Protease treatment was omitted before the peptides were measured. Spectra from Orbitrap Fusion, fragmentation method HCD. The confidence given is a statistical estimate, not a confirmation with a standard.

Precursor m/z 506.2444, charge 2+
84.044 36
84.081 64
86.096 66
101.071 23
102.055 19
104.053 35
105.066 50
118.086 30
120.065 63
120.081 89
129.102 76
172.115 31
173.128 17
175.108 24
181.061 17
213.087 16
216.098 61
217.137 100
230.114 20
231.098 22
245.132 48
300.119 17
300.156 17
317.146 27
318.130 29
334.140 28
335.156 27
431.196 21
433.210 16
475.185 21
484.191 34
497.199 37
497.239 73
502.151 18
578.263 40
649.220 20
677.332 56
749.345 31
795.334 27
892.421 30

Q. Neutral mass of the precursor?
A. Evaluating 2 × (m/z − 1.00728) gives 1010.474 Da.

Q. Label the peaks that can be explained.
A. y1 +T = 120.065, y3 +SQ = 335.156, b2 +ML = 245.132, b4 +AD = 431.196, b5 +F = 578.263, b6 +V = 677.332, b8 +SQ = 892.421, y1-H2O = 102.055, y2-H2O = 230.114, y2-NH3 = 231.098, y3-H2O = 317.146, y3-NH3 = 318.130, y7-H2O = 749.345, a2 = 217.137, parent-H2O++ = 497.239, int(SQ) = 216.098, int(LAD) = 300.156, int(ADF) = 334.140, int(ADFV) = 433.210, imm. Q-NH3 = 84.044, imm. L/I = 86.096, imm. Q = 101.071, imm. M = 104.053, imm. F = 120.081

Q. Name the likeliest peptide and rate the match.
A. MLADFVSQT
Estimated confidence: very strong

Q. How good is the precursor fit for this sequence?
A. Since the calculated m/z is 506.2444, the error works out to 0.0 ppm.

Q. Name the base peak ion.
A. m/z 217.137 is due to a2, that is, the first 2 residues (ML), charge 1+, minus CO.

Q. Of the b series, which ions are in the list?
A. b2, b4, b5, b6 and b8.

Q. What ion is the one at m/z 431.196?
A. The peak at m/z 431.196 is b4: the first 4 residues (MLAD), charge 1+.